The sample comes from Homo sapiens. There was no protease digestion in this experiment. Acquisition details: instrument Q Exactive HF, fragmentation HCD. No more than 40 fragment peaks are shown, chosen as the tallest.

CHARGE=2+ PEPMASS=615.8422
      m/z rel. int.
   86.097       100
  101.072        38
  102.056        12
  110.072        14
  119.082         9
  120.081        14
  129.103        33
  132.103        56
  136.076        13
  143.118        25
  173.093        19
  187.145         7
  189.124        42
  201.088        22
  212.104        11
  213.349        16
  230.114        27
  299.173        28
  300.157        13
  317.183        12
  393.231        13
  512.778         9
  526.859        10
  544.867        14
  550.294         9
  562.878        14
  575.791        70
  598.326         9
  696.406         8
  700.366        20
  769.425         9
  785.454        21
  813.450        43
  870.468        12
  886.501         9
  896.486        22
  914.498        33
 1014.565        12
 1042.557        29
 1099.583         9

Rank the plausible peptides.
  AEIRETLTQGL [0.98]

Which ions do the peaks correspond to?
[(86.097, "imm. L/I"), (132.103, "y1"), (813.450, "b7"), (189.124, "y2"), (101.072, "imm. Q"), (914.498, "b8"), (1042.557, "b9"), (299.173, "y3-H2O"), (230.114, "internal-TQ"), (896.486, "b8-H2O"), (201.088, "b2"), (785.454, "a7"), (700.366, "b6"), (173.093, "a2"), (102.056, "imm. E"), (317.183, "y3"), (1014.565, "a9"), (212.104, "internal-TQ-H2O"), (1099.583, "b10"), (550.294, "b10++"), (512.778, "b9-H2O++"), (886.501, "a8")]

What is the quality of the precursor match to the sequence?
The error is +6.7 ppm relative to the theoretical m/z of 615.8381.